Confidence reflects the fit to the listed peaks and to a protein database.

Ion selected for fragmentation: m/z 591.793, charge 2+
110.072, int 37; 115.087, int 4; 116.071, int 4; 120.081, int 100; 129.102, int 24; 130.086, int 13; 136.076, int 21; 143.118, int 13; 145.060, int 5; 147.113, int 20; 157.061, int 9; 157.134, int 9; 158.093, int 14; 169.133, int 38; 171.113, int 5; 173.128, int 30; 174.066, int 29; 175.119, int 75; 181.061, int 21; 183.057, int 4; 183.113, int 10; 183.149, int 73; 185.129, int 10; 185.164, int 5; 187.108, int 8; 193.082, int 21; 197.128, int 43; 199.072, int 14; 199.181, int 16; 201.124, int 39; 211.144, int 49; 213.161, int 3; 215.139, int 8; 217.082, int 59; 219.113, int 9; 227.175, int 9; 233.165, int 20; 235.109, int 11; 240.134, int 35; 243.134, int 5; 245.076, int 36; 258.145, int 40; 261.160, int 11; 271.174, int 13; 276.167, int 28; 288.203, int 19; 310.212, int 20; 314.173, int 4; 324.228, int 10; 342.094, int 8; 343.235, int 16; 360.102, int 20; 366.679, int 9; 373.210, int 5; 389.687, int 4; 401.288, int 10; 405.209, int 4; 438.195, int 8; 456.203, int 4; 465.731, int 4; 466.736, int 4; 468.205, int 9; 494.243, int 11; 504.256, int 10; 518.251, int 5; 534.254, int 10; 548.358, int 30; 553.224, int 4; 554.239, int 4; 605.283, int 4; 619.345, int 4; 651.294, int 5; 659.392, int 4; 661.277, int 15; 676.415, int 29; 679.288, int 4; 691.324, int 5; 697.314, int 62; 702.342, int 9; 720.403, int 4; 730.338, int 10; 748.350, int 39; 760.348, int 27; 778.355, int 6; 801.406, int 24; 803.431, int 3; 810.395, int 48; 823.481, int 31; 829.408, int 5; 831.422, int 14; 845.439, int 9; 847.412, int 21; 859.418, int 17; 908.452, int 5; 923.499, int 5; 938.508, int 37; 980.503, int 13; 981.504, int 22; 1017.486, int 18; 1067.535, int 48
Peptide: DEDFQFILR (confidence 99%)
Molecular formula: C54H79N13O17
Calculated monoisotopic mass: 1181.5717 Da
Cleavages seen: 7 of 8
Order not shown by the fragments: D1-E2
Fragment assignments:
F immonium: 120.081
y1: 175.119
a2: 217.082
y7: 938.508
b2: 245.076
y6: 823.481
y4: 548.358
y5: 676.415
b3: 360.102
y2: 288.203
y1-NH3: 158.093
y2-NH3: 271.174
y3: 401.288
b3-H2O: 342.094
y5-NH3: 659.392

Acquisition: Organisms in this study: Spodoptera frugiperda and Trichoplusia ni. Recorded for this sample: strain: Sf21; material: cells; extract: tryptic peptides, high pH reversed-phase prefractionated; method: MaxQuant Andromeda peak list, HCD FTMS. Enzyme used for proteolysis: trypsin. Fragment peaks have been charge-reduced to 1+ wherever their charge could be determined.